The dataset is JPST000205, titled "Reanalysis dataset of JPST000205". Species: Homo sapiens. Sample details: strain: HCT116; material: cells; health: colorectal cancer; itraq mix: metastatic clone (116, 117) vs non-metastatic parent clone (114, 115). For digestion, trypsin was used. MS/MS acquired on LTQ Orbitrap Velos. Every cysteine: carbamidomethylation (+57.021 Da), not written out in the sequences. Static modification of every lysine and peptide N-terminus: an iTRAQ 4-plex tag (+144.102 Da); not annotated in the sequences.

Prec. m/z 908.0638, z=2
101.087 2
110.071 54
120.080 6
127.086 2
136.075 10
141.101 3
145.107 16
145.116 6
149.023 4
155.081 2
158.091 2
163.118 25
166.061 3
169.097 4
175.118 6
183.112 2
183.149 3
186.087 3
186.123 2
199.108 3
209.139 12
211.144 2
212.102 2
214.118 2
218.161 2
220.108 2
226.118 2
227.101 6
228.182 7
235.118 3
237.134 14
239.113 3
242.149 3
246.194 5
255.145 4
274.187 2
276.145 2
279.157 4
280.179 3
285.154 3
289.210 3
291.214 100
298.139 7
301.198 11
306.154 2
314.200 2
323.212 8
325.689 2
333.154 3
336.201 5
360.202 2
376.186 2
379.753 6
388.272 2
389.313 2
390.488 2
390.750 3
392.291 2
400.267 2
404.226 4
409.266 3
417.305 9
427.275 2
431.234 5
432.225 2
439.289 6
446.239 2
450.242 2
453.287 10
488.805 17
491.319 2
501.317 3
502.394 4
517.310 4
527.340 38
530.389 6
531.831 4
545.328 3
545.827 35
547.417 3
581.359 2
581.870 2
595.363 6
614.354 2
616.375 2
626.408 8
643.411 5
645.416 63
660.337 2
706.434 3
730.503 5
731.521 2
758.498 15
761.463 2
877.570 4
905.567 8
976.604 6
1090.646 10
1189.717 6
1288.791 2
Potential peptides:
* KLDLFANVVHVK (0.99)
Modified residues: only the fixed ones | Formula: C77[13C]9H143N20[15N]3O19 | Precursor error: -0.7 ppm | Backbone bonds with an ion: 10 of 11 | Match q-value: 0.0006 | Protein's organism: Homo sapiens | Precursor neutral mass: 1814.113 Da | Stretches of unproven order: H10-V11
Interpreted peaks: 110.071 -> immonium H | 120.080 -> immonium F | 158.091 -> int(AN-CO) | 186.087 -> int(AN) | 186.123 -> int(NV-CO) | 209.139 -> int(VH-CO) | 214.118 -> int(NV) | 237.134 -> int(VH) | 274.187 -> y1-NH3 | 285.154 -> int(ANV) | 291.214 -> y1 | 333.154 -> int(FAN) | 336.201 -> int(VVH) | 376.186 -> int(DLF) | 389.313 -> a1 | 417.305 -> b1 | 432.225 -> int(FANV) | 446.239 -> int(LFAN) | 450.242 -> int(NVVH) | 488.805 -> b6²⁺ | 502.394 -> a2 | 527.340 -> y3 | 530.389 -> b2 | 545.827 -> b7²⁺ | 595.363 -> b8²⁺ | 626.408 -> y4 | 645.416 -> b3 | 730.503 -> a4 | 758.498 -> b4 | 877.570 -> a5 | 905.567 -> b5 | 976.604 -> b6 | 1090.646 -> b7 | 1189.717 -> b8 | 1288.791 -> b9